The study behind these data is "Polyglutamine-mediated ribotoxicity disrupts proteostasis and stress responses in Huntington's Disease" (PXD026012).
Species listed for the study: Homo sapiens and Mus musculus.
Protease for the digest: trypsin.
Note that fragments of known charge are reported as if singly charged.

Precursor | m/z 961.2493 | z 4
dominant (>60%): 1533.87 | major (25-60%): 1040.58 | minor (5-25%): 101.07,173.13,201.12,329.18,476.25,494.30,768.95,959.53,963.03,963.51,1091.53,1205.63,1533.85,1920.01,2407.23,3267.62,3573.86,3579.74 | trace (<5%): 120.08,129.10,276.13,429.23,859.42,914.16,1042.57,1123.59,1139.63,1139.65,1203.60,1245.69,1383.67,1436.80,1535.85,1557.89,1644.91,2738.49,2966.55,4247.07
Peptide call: no confident match
Observed mass: 3840.968 Da